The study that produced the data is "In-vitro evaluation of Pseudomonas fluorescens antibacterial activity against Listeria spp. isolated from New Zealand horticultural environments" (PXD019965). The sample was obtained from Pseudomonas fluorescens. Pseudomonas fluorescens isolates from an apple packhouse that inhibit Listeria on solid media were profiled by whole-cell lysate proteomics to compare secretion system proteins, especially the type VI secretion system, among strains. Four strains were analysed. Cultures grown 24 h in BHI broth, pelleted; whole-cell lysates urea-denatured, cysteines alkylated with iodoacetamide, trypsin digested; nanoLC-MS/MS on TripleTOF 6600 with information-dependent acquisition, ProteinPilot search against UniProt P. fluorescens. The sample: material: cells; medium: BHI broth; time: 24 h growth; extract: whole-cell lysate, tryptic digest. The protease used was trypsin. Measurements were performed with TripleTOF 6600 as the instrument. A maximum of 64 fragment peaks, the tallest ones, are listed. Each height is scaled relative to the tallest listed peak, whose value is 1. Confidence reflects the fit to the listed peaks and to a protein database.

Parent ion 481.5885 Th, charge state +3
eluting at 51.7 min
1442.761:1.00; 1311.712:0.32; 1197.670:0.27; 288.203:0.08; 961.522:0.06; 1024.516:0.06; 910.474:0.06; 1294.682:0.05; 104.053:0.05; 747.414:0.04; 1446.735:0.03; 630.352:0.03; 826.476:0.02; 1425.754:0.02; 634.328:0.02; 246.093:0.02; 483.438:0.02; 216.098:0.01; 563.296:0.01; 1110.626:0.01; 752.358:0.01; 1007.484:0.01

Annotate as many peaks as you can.
288.203 = y2 +LR | 630.352 = y5 +NLD | 826.476 = y7 +PV | 1110.626 = y9 +QR | 1197.670 = y10 +S | 1311.712 = y11 +N | 246.093 = b2 +MN | 1294.682 = y11-NH3 | 1442.761 = precursor | 104.053 = imm. M

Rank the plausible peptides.
MNSQRPVNLDLR (confidence 99%)